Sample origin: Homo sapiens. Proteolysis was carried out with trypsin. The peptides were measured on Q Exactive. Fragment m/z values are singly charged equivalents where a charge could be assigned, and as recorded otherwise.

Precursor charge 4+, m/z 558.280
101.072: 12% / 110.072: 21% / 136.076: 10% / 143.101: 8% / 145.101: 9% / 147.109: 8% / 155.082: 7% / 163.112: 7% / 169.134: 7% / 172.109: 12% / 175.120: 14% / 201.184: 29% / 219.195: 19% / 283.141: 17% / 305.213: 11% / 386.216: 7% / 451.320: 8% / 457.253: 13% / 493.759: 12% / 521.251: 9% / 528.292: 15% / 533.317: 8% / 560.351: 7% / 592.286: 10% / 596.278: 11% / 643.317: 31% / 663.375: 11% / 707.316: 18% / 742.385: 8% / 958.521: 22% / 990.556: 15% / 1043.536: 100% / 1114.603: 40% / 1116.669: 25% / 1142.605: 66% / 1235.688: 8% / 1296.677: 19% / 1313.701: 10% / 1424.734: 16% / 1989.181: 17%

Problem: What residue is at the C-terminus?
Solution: R, arginine.

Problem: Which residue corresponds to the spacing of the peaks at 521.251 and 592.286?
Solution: The distance between the peaks is 71.035, which fits the residue mass of alanine (A), 71.037.

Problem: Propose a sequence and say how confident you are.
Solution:
  [iTRAQ8plex]-SRDWHGVPGQVDAAM[Oxidation]AGR (almost certain)

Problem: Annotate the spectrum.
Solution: b6 = 1043.536, b7 = 1142.605, a7 = 1114.603, b15^3 = 643.317, Imm-H = 110.072, b9 = 1296.677, y7 = 707.316, int PGQ = 283.141, b10 = 1424.734, y6-CH4SO = 528.292, y1 = 175.120, y5-CH4SO = 457.253, b5^2 = 493.759, Imm-Q = 101.072, b3 = 663.375, tag ion = 305.213, y6 = 592.286, y5 = 521.251, y8-CH4SO = 742.385, y4-CH4SO = 386.216, int PG = 155.082

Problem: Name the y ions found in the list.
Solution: y1, y5, y6 and y7.

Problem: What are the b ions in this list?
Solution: b3, b5, b6, b7, b9, b10 and b15.

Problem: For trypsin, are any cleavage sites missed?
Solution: 1; cleavage was missed after R2.

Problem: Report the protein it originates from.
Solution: Vitronectin (VTN, P04004), residues 336 to 353.